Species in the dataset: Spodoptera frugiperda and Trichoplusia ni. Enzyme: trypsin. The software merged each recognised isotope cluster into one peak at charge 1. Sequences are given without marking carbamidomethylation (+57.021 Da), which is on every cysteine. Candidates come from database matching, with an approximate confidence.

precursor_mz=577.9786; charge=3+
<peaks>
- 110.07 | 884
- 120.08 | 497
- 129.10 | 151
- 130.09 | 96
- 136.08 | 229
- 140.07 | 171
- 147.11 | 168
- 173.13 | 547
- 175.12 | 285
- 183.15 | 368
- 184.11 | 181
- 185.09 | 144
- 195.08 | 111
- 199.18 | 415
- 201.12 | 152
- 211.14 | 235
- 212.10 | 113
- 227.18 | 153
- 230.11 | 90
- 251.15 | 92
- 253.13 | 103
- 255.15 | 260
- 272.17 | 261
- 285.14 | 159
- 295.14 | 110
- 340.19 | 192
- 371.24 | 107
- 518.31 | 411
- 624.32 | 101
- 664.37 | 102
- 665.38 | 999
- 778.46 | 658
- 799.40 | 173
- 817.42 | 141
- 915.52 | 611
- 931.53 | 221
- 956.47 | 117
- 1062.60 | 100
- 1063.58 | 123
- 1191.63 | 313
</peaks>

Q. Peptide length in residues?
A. It has 14 residues.

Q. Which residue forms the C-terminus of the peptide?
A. The residue is arginine (R).

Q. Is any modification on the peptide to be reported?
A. None.

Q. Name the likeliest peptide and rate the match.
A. QTTPLEFHLFFVPR [very strong, 99%]

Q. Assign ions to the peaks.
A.
175.12 y1
272.17 y2
371.24 y3
518.31 y4
665.38 y5
778.46 y6
915.52 y7
1191.63 y9
230.11 b2
817.42 b7
255.15 y2-NH3
212.10 b2-H2O
799.40 b7-H2O
183.15 internal PL-CO
211.14 internal PL
251.15 internal HL
285.14 internal FH
340.19 internal PLE
624.32 internal PLEFH
110.07 imm H
120.08 imm F

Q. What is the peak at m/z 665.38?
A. The ion y5 accounts for m/z 665.38: the last 5 residues (FFVPR), charge 1+.

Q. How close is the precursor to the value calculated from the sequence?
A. We calculate m/z 577.9788, so the error is -0.3 ppm.

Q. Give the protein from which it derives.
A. SFRICE_007789 (SFRICE_007789, A0A2H1VMW5, Spodoptera frugiperda), residues 109 to 122; number of other genes with the same peptide: 1.

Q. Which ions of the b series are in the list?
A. b2 and b7.